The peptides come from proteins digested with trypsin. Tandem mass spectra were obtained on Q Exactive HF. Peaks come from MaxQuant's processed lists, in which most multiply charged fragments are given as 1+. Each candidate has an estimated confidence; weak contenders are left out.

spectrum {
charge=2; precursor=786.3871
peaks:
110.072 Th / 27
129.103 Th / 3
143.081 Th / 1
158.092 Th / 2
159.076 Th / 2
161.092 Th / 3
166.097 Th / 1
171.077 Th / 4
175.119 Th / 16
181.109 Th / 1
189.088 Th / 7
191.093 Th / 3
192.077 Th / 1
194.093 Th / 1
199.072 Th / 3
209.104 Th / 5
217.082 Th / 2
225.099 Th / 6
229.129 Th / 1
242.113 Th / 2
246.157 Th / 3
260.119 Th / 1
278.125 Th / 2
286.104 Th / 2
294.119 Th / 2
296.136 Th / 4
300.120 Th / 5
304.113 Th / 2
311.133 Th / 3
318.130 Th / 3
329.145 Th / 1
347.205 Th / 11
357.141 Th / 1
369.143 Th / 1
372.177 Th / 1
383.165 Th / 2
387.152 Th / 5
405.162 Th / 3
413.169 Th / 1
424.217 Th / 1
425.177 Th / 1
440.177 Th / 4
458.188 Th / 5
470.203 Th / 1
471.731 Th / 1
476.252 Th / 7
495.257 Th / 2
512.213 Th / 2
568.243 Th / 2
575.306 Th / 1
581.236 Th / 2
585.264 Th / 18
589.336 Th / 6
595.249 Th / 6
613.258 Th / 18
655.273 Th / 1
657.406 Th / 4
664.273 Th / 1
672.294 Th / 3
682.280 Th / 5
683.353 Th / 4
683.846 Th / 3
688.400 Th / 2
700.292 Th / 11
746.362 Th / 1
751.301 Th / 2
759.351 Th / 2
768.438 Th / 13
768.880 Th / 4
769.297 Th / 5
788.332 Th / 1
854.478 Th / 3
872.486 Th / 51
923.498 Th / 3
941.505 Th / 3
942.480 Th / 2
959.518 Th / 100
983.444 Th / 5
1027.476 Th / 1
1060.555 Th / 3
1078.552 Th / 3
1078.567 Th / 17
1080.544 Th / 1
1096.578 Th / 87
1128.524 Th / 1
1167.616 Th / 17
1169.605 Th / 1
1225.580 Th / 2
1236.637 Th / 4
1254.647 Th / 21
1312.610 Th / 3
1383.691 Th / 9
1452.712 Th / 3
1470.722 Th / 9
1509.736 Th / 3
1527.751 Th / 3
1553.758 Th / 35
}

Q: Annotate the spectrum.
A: 110.07: immonium H | 158.09: y1-NH3 | 159.08: int(SA) | 161.09: a2 | 171.08: b2-H2O | 175.12: y1 | 181.11: int(AH-CO) | 189.09: b2 | 199.07: int(SE-H2O) | 209.10: int(AH) | 217.08: int(SE) | 225.10: int(HS) | 229.13: y2-NH3 | 246.16: y2 | 278.13: int(SAH-H2O) | 286.10: int(SES-H2O) | 296.14: int(SAH) | 300.12: b3-H2O | 304.11: int(SES) | 318.13: b3 | 347.21: y3 | 387.15: b4-H2O | 405.16: b4 | 425.18: int(ESAH) | 458.19: b5-H2O | 476.25: y4 | 575.31: y11-H2O(2+) | 585.26: a6 | 589.34: y5 | 595.25: b6-H2O | 613.26: b6 | 672.29: a7 | 682.28: b7-H2O | 688.40: y6 | 700.29: b7 | 854.48: y8-H2O | 872.49: y8 | 941.51: y9-H2O | 959.52: y9 | 983.44: b10 | 1078.57: y10-H2O | 1096.58: y10 | 1167.62: y11 | 1225.58: b12 | 1236.64: y12-H2O | 1254.65: y12 | 1383.69: y13 | 1452.71: y14-H2O | 1470.72: y14

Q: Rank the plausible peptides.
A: TSESAHSSPVIETAR, probability 98%

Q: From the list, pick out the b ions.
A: b2, b3, b4, b6, b7, b10 and b12.

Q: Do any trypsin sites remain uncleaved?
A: No missed cleavages.